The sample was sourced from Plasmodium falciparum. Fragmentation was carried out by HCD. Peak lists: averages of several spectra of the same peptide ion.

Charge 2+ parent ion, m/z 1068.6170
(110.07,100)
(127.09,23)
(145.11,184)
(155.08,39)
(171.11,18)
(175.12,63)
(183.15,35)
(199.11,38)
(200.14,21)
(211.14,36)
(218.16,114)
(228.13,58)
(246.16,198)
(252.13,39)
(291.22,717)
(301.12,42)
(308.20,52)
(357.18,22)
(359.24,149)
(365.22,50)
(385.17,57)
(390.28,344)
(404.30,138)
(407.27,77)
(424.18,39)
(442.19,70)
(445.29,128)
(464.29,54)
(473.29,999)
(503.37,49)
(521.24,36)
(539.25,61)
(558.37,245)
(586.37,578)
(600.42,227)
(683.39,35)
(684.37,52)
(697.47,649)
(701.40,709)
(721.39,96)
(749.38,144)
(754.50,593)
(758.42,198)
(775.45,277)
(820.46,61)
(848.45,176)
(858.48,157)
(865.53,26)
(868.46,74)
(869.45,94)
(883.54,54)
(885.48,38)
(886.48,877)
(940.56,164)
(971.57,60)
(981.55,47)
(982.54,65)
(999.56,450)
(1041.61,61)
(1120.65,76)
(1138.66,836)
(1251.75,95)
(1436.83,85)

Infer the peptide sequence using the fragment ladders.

A precursor at m/z 1068.6170 with charge 2+ means a neutral mass of 2135.219 Da.

Reading the y ions from the C-terminus, with water plus a proton (19.018) as the start:
y1 291.22: +272.20 = K(+144.10)
y2 390.28: +99.06 = V
y3 503.37: +113.09 = L/I
y4 600.42: +97.05 = P
y5 697.47: +97.05 = P
y6 754.50: +57.03 = G
y7 883.54: +129.04 = E
y8 940.56: +57.02 = G
y9 1041.61: +101.05 = T
y10 1138.66: +97.05 = P
y11 1251.75: +113.09 = L/I
y13 1436.83: +185.08 = possibly A + N, or G + Q
From the final y ion to the full peptide (MH+): 699.40 = a gap, left open

The b ladder begins at 1.007 (a proton) and is read from the N-terminus:
b1 246.16: +245.15 = T with the terminal +144.10
b2 359.24: +113.08 = L/I
b3 473.29: +114.05 = N
b4 586.37: +113.08 = L/I

Joining the ladders at b 586.37 and y 1436.83: 114.03 = N

Putting the steps together: [+144.1021]-TLNLN[185.08 Da]LPTGEGPPLVK[+144.1021]. This is not a full sequence. Each L may be isoleucine.

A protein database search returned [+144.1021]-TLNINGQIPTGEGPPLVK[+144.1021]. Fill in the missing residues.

185.08: GQ, 185.080 by calculation
Total: 2135.219 Da calculated, 2135.219 Da from the precursor.

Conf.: 99%
Fragment annotation:
291.22 → y1
390.28 → y2
503.37 → y3
600.42 → y4
697.47 → y5
754.50 → y6
883.54 → y7
940.56 → y8
1041.61 → y9
1138.66 → y10
1251.75 → y11
1436.83 → y13
246.16 → b1
359.24 → b2
473.29 → b3
586.37 → b4
865.53 → y7-H2O
1120.65 → y10-H2O
683.39 → b5-NH3
868.46 → b7-NH3
981.55 → b8-NH3
218.16 → a1
445.29 → a3
558.37 → a4
127.09 → int GP-CO
155.08 → int GP
171.11 → int PT-CO
183.15 → int IP-CO
199.11 → int PT
200.14 → int LN-CO
211.14 → int IP
228.13 → int LN
252.13 → int GPP
308.20 → int PPL
365.22 → int GPPL
385.17 → int PTGE
407.27 → int PPLV
442.19 → int PTGEG
539.25 → int PTGEGP
145.11 → cleaved tag